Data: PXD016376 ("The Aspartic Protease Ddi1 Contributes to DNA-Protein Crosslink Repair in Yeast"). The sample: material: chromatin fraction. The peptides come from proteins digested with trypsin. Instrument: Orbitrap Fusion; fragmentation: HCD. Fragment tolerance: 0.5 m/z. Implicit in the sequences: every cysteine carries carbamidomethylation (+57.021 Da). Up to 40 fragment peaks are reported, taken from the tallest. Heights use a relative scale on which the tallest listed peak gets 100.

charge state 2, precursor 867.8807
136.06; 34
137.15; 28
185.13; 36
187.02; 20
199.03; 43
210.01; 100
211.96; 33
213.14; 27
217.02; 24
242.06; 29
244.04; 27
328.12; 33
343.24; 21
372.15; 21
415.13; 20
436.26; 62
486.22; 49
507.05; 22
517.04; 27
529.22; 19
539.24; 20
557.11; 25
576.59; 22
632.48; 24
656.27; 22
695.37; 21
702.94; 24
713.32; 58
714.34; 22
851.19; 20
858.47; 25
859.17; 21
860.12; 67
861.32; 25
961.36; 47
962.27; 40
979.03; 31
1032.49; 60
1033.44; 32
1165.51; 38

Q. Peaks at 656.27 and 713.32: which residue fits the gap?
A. The distance between the peaks is 57.05, which fits the residue mass of glycine (G), 57.02.

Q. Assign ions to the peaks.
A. 242.06 (y2 +SK(+8)), 486.22 (y4 +DE), 656.27 (y6 +GI), 713.32 (y7 +G), 860.12 (y8 +F), 961.36 (y9 +T), 1032.49 (y10 +A), 217.02 (b2 +DT), 517.04 (b5 +ENG), 702.94 (b7 +GE), 199.03 (b2-H2O), 328.12 (b3-H2O), 557.11 (b6-NH3), 695.37 (y14++ or y7-H2O), 714.34 (y7 isotope), 1033.44 (y10 isotope)

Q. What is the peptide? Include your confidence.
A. DTENGGEATFGGIDESK(+8)
ID confidence: firm
Next best: none